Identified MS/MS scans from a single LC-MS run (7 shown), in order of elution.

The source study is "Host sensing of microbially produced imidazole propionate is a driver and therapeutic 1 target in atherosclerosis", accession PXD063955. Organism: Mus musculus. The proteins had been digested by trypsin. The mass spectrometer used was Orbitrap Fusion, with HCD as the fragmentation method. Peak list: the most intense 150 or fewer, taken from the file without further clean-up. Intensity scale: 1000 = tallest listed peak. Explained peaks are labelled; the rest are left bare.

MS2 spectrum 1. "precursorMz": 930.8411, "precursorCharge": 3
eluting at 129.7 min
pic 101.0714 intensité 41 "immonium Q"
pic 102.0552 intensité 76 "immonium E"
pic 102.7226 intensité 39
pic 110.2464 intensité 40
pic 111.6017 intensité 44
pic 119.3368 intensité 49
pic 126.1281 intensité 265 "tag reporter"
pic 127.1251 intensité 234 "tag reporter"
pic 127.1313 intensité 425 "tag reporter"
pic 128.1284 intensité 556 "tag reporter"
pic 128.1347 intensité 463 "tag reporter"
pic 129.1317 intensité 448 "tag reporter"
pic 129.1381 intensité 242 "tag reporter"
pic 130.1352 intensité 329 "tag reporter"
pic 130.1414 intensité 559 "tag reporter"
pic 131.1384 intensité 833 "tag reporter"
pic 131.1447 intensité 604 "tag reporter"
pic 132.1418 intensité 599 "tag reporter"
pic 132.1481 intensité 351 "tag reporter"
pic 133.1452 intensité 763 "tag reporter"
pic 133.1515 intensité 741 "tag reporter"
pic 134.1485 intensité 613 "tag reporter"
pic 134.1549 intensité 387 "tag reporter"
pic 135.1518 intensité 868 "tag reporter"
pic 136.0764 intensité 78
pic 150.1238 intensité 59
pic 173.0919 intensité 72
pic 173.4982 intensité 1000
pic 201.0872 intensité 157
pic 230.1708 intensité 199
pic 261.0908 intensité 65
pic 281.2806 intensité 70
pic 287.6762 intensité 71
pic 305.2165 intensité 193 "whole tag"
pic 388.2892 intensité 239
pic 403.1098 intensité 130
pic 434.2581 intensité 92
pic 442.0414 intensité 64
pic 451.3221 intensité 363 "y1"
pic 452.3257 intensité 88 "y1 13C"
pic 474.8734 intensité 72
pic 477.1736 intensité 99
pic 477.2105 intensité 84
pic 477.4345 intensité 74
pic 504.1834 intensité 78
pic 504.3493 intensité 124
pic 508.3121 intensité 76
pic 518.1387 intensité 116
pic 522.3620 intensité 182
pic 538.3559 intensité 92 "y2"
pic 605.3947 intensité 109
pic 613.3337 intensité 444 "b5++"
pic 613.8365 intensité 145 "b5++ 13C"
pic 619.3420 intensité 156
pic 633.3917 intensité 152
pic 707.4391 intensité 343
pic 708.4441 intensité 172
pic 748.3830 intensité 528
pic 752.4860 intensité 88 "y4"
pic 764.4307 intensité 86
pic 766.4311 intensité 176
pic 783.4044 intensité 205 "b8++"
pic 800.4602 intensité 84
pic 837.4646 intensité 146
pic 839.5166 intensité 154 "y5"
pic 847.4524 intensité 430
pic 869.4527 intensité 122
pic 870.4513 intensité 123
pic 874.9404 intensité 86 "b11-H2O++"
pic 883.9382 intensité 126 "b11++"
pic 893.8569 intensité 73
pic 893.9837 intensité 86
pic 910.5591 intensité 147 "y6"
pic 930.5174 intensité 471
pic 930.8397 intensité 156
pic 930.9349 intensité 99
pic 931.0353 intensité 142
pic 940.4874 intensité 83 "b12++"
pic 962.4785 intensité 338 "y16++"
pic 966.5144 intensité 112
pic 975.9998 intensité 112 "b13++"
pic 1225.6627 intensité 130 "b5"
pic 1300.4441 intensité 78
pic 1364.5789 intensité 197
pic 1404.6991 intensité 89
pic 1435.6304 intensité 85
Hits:
#1 (tmtpro)-K(tmtpro)EDEDPQDGGSLASTLSK(tmtpro) isolated at M+1 99%
Monoisotopic mass: 2788.4912 Da; Protein: G patch domain-containing protein 8 (Gpatch8, A2A6A1); Residues: 359-376; Organism: Mus musculus; Neutral mass: 2789.501 Da (M+1 peak); Order not shown by the fragments: K1-E2, D3-D5, P6-D8, G9-S11, T15-L16

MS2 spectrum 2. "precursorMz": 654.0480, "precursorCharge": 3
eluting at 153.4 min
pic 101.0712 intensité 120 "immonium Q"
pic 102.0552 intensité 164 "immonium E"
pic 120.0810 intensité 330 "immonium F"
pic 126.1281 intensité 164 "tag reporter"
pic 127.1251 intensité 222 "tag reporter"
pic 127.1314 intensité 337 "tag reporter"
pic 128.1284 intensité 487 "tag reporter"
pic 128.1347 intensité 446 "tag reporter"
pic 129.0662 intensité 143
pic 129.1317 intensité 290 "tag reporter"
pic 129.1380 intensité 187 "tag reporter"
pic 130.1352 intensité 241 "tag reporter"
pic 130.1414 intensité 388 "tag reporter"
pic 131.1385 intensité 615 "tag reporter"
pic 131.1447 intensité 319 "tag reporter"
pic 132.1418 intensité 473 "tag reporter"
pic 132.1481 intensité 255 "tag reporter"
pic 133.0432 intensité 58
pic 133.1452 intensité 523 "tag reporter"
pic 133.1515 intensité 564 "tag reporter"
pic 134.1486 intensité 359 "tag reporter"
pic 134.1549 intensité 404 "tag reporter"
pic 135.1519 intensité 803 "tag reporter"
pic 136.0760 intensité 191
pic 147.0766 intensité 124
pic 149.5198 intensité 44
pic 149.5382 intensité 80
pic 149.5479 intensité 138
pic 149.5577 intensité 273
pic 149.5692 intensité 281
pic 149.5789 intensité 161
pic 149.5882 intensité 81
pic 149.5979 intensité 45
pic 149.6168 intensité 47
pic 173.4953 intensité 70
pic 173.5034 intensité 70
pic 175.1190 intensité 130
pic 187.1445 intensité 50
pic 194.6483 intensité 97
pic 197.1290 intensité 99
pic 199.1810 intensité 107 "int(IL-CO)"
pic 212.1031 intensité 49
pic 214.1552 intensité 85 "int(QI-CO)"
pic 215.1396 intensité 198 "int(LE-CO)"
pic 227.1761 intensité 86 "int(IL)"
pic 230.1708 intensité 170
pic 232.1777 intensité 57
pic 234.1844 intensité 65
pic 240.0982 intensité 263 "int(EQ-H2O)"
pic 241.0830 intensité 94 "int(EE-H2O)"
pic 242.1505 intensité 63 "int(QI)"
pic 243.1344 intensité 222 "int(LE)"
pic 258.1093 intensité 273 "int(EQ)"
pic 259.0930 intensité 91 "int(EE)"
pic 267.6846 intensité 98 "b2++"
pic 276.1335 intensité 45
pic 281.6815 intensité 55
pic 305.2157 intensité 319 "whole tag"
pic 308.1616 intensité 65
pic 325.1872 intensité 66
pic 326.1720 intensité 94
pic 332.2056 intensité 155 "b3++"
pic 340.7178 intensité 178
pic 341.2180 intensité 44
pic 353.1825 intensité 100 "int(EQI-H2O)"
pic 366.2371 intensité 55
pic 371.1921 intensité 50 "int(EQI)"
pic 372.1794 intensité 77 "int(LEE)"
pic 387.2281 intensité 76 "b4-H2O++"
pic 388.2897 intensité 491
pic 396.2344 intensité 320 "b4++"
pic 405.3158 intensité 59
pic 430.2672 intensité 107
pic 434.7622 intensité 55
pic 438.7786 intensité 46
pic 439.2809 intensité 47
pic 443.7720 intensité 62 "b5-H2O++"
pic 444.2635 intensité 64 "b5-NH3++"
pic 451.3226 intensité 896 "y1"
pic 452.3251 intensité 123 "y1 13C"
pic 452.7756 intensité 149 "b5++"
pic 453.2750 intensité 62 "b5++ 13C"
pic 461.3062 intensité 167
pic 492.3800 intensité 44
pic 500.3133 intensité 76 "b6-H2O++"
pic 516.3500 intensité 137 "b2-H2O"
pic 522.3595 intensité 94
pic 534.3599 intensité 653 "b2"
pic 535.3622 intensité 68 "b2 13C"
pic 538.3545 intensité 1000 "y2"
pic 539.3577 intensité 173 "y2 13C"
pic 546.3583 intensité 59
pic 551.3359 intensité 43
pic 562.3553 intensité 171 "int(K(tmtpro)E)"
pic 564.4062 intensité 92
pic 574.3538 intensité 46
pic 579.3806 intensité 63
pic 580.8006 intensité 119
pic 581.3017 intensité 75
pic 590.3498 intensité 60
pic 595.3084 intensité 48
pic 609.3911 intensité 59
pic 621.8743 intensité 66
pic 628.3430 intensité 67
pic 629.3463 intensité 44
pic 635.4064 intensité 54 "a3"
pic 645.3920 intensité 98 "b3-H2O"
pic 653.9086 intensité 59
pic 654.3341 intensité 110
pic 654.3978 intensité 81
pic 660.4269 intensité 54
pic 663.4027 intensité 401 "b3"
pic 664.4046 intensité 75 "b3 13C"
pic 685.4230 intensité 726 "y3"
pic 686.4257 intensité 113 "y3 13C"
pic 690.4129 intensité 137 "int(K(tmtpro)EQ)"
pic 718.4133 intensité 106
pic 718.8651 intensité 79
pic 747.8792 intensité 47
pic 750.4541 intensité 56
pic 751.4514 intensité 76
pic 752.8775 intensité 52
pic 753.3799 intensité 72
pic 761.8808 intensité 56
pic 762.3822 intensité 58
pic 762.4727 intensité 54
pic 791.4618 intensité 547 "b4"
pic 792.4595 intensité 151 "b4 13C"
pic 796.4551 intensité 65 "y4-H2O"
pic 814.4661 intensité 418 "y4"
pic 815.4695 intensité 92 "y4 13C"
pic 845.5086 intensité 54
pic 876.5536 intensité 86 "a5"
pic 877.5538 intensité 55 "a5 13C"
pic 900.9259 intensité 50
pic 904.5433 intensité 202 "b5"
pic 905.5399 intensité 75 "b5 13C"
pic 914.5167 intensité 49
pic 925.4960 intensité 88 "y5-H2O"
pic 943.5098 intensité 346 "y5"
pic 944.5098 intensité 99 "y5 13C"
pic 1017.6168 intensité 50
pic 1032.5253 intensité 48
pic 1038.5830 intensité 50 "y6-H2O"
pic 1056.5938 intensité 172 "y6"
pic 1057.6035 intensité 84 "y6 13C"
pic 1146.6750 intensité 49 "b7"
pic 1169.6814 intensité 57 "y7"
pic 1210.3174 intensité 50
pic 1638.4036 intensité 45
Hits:
#1 TK(tmtpro)EQILEEFSK(tmtpro) 99%
Monoisotopic mass: 1959.1174 Da; Protein: Heterogeneous nuclear ribonucleoprotein Q (Syncrip, Q7TMK9); Residues: 255-265; Organism: Mus musculus; Neutral mass: 1959.122 Da; Order not shown by the fragments: T1-K2

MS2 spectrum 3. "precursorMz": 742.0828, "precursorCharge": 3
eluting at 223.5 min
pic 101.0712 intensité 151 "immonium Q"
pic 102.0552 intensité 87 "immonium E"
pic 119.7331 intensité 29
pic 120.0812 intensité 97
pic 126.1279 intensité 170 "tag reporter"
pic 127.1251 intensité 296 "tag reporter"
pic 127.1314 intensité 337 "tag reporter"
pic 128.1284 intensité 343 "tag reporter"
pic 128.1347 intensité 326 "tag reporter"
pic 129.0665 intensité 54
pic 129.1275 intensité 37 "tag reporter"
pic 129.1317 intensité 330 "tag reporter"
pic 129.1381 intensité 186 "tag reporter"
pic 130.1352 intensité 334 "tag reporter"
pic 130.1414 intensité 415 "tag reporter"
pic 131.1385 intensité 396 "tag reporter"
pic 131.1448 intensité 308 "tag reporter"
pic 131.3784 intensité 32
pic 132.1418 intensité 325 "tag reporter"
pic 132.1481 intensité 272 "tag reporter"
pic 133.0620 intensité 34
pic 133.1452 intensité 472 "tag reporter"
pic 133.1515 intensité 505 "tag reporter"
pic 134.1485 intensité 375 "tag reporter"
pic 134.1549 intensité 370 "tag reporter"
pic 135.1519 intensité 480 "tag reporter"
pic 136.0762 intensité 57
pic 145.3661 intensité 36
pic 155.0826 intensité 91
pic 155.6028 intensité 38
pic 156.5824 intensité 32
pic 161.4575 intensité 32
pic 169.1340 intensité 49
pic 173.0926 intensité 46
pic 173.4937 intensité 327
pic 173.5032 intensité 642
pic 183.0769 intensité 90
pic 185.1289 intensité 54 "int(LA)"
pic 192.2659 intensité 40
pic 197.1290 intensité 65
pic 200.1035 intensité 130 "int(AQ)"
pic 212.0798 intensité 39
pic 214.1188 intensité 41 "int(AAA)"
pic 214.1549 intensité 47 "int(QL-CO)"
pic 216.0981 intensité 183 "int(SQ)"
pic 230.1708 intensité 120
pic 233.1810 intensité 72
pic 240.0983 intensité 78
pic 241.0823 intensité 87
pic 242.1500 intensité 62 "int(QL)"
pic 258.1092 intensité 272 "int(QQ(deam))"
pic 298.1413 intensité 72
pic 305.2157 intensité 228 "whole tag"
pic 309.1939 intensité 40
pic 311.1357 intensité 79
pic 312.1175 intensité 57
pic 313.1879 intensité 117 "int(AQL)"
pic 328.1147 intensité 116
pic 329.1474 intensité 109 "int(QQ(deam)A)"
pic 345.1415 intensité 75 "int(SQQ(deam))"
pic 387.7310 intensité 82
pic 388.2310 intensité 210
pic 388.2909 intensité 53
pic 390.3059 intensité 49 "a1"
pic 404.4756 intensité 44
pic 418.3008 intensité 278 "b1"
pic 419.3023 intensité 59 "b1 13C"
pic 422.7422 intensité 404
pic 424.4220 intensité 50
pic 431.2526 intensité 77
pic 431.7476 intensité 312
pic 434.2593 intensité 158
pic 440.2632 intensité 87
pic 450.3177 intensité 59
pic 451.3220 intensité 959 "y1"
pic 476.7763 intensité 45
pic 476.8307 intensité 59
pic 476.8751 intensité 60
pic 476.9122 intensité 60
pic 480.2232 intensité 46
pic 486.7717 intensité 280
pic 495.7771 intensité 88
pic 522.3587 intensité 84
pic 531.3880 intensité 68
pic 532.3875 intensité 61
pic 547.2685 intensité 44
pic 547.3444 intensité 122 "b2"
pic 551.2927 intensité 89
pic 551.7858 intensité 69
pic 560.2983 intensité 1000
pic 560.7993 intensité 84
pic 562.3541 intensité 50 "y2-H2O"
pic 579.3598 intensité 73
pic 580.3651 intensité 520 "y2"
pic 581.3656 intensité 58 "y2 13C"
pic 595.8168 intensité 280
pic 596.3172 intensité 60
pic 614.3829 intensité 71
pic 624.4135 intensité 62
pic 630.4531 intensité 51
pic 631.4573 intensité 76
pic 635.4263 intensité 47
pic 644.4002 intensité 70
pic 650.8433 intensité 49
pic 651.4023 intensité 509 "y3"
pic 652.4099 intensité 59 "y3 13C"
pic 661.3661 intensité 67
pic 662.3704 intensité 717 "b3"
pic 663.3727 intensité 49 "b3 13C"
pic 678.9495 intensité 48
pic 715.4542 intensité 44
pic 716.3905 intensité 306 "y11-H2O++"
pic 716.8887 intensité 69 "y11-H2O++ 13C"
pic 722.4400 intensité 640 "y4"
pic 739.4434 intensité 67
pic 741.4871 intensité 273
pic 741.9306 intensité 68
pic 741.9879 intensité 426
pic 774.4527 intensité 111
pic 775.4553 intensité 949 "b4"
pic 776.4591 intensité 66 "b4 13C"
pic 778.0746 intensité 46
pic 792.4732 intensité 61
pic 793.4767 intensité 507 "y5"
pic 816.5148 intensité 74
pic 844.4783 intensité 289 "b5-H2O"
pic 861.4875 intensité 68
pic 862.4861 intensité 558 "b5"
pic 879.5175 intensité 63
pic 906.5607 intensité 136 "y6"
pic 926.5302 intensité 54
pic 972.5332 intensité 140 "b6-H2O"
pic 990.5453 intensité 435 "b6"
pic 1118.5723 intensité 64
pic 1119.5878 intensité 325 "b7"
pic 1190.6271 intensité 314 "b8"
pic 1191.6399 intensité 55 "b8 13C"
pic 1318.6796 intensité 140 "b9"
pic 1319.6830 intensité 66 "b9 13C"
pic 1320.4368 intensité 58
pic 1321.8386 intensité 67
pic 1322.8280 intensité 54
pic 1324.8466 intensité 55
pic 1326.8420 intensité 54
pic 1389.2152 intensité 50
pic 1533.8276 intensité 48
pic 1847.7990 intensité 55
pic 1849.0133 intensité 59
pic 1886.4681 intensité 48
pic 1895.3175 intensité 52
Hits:
#1 (tmtpro)-IEDLSQQ(deam)AQLAAAEK(tmtpro) 99%
Monoisotopic mass: 2223.2244 Da; Protein: Nascent polypeptide-associated complex subunit alpha (Naca, Q60817); Residues: 128-142; Organism: Mus musculus; Neutral mass: 2223.227 Da; Order not shown by the fragments: none

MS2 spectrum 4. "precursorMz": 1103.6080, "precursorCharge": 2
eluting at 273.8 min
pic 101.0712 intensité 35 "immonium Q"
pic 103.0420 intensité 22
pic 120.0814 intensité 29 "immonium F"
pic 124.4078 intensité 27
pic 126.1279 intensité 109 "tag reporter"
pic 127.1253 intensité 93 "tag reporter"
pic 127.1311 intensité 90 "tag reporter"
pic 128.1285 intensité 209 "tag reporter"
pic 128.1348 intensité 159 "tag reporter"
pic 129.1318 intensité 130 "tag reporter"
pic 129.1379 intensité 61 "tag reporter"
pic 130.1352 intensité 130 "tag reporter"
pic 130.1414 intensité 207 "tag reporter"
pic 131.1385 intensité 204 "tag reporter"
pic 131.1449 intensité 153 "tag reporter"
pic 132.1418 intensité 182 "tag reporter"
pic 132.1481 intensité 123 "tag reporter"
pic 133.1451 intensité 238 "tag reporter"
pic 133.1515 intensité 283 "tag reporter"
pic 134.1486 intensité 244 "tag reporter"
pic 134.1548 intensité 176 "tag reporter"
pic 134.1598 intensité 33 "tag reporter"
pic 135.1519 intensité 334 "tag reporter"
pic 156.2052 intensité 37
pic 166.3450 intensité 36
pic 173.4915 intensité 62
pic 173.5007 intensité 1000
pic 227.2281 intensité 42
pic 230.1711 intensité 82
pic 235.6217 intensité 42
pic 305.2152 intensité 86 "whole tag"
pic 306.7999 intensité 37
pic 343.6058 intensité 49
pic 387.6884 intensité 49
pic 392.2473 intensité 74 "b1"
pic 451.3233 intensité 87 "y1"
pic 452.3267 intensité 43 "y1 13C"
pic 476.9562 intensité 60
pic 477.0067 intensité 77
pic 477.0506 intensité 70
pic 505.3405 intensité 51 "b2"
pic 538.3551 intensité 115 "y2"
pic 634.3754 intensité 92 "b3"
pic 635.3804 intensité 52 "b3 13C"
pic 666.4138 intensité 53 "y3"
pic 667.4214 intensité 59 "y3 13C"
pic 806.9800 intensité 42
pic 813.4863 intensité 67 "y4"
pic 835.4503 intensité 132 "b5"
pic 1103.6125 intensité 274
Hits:
#1 (tmtpro)-SLESNPAFEIFQSK(tmtpro) isolated at M+1 99%
Monoisotopic mass: 2204.1974 Da; Neutral mass: 2205.201 Da (M+1 peak); Order not shown by the fragments: S4-N5, P6-I10

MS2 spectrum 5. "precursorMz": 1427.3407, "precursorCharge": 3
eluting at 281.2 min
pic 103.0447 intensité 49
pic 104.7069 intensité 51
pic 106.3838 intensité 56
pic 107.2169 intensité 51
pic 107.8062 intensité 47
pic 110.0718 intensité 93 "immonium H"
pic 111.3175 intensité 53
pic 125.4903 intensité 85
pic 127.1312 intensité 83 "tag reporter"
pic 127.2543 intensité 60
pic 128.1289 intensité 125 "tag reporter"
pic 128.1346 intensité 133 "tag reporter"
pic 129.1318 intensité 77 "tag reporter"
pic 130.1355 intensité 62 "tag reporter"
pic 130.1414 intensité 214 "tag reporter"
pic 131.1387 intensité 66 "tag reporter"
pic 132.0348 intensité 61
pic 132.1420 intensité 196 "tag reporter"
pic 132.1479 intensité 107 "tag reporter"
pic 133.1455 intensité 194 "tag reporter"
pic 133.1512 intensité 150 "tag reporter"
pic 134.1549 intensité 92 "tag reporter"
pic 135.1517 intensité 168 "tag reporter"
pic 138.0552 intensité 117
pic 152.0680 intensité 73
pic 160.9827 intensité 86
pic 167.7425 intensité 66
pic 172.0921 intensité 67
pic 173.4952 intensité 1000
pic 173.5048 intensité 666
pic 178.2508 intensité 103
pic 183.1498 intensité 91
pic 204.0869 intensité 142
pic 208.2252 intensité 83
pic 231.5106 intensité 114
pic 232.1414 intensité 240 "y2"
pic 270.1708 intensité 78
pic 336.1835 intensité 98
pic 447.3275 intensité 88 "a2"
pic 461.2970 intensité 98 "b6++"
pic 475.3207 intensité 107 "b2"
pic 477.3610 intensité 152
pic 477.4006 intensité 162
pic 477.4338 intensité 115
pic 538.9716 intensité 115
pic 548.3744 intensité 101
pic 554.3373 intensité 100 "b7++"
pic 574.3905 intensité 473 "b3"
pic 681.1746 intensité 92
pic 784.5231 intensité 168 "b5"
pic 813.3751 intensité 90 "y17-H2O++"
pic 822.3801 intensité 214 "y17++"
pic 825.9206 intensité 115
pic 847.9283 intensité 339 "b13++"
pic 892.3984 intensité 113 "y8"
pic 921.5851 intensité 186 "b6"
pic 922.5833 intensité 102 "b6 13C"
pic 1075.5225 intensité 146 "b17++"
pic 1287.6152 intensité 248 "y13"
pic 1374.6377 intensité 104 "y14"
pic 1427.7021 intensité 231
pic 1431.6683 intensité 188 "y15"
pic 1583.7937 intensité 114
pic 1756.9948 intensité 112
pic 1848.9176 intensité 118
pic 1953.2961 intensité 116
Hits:
#1 (tmtpro)-GLVPLHWADDDGNPTEQYPLNPN(deam)GSPGGIAGIC(cam)SQDGR 90%
Monoisotopic mass: 4279.0201 Da; Protein: Phosphoribosylformylglycinamidine synthase (Pfas, Q5SUR0); Residues: 1252-1289; Organism: Mus musculus; Neutral mass: 4279.000 Da; Order not shown by the fragments: G1-L2, P4-L5, A8-N13, P14-Q17, Y18-N21, P22-N23, P26-A30, G31-D36, G37-R38

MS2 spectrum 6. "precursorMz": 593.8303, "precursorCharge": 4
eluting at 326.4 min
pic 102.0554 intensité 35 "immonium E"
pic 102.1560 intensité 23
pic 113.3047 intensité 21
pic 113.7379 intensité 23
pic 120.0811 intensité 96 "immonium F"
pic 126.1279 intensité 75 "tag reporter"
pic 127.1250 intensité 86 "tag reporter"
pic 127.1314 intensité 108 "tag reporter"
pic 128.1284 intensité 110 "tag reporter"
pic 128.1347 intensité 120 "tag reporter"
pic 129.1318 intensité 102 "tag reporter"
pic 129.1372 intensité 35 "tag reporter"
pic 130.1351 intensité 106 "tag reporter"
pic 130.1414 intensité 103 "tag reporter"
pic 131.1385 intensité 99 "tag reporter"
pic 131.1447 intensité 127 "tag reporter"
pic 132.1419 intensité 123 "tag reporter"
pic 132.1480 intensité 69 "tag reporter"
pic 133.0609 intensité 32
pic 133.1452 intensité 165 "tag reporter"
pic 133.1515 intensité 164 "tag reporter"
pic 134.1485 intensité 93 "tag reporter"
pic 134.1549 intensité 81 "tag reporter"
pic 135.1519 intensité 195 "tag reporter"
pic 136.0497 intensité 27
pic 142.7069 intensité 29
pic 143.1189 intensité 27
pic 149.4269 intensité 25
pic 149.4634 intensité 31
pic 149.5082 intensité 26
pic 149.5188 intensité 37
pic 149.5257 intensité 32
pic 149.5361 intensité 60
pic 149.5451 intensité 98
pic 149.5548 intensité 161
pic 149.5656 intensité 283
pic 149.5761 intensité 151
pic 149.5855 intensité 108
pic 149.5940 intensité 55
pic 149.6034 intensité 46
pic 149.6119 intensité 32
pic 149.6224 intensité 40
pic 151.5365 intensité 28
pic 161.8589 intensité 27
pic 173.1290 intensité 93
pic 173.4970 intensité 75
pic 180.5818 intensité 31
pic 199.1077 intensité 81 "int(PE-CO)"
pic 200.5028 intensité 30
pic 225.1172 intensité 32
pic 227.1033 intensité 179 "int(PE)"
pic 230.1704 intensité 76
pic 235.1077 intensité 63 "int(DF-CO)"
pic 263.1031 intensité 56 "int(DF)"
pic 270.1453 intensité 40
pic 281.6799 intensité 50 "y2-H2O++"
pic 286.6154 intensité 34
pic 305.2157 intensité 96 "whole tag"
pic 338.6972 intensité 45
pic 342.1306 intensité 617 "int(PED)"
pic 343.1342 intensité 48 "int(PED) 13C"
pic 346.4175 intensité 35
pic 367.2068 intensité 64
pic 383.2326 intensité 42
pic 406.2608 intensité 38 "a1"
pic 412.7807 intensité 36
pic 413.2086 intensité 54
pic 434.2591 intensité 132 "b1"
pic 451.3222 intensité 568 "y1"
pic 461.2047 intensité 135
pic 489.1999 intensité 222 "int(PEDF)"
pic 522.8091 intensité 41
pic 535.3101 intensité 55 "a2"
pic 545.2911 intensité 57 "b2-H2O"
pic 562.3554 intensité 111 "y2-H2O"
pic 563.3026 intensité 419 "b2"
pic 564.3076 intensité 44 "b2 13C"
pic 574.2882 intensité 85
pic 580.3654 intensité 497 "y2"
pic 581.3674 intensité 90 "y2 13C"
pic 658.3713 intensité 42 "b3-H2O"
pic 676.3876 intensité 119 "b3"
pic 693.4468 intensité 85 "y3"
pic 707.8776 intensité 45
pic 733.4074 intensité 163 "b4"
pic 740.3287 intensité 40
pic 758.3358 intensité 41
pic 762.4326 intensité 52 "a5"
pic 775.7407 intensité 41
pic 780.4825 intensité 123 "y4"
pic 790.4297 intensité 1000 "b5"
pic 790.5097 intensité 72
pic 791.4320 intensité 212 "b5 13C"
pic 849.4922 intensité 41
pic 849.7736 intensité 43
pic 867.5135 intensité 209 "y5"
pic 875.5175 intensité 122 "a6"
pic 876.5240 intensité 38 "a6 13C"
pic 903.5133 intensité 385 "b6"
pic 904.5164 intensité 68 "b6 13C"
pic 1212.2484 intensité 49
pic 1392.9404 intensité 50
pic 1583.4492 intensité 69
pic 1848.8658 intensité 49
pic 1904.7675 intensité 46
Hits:
#1 (tmtpro)-EELGGLPEDFLSSLEK(tmtpro) isolated at M+1 99%
Monoisotopic mass: 2370.2816 Da; Protein: Thimet oligopeptidase (Thop1, Q8C1A5); Residues: 194-209; Organism: Mus musculus; Neutral mass: 2371.292 Da (M+1 peak); Order not shown by the fragments: P7-L11

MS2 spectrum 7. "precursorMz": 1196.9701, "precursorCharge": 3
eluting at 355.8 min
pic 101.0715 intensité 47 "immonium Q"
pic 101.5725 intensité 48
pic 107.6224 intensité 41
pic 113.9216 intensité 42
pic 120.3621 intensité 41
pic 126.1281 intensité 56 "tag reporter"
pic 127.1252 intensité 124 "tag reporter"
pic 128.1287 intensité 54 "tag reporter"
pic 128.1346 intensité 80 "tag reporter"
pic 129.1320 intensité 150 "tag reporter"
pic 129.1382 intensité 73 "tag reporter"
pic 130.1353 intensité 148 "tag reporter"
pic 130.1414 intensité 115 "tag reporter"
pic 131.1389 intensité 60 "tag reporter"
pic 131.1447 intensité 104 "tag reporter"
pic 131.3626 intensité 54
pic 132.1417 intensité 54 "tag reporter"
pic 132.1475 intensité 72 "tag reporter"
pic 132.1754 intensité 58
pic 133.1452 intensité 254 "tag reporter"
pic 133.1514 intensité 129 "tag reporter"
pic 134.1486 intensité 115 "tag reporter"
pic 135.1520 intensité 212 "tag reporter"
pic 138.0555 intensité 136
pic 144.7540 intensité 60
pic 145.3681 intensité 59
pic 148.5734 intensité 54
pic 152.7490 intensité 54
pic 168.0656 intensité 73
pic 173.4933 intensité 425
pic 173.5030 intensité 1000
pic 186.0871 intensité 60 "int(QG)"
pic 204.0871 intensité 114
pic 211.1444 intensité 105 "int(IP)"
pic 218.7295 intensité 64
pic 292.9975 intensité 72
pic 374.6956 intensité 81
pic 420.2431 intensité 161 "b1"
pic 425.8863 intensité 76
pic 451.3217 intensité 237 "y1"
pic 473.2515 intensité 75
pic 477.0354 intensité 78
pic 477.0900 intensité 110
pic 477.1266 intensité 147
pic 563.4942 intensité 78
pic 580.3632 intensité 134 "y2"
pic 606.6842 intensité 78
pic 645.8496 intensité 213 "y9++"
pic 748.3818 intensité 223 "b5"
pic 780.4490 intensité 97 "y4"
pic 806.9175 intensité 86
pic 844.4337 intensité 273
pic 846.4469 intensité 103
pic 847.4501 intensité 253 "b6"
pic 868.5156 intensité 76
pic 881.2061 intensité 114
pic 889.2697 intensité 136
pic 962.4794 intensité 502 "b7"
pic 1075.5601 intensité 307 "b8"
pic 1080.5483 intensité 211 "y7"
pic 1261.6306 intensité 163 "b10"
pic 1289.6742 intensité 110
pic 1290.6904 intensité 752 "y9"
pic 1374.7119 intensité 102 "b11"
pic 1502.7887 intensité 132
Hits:
#1 (tmtpro)-N(deam)GDGVVDIGELQQGLQSLGIPLGQDAEEK(tmtpro) 90%
Monoisotopic mass: 3587.8816 Da; Protein: Mitochondrial adenyl nucleotide antiporter SLC25A24 (Slc25a24, Q8BMD8); Residues: 34-62; Organism: Mus musculus; Neutral mass: 3587.888 Da; Order not shown by the fragments: G2-V5, G9-E10, Q12-I20, P21-L22, G23-D25, A26-E27